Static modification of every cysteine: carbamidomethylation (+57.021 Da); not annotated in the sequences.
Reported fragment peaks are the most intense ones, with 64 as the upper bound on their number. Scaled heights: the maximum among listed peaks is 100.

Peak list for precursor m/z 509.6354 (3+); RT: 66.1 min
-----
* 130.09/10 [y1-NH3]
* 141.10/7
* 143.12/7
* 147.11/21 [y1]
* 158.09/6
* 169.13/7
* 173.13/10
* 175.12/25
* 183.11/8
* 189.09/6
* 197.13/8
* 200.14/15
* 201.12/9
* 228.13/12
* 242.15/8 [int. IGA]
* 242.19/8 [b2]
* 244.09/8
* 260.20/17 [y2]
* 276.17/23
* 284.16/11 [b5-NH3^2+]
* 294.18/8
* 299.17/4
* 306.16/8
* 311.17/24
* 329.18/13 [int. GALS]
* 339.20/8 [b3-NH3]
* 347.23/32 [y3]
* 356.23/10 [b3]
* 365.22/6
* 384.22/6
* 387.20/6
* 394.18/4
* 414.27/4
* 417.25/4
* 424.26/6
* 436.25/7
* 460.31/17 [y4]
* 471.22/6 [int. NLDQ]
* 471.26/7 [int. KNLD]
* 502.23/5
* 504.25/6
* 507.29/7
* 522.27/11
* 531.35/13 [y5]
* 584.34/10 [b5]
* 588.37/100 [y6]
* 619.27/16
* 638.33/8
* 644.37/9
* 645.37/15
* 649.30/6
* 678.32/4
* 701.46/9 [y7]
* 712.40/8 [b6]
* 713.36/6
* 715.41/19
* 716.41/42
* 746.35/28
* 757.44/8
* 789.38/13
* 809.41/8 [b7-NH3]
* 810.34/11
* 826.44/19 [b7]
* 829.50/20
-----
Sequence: IKNLDQNIGALSLK - 0.99
Matched intensity: 42%; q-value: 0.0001; Protein match: Auxin-induced protein PCNT115 family (KK1_011054, A0A151TXN4); Location: 231-244; Species: Cajanus cajan; Measured neutral mass: 1525.884 Da; Residues the ladder does not order: I1-K2, L4-D5

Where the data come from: The sample was obtained from Cajanus cajan. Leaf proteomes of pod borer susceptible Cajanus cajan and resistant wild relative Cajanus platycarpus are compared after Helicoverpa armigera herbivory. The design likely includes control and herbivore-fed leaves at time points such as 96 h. The protein sample was treated with trypsin for digestion. Instrument: Q Exactive HF.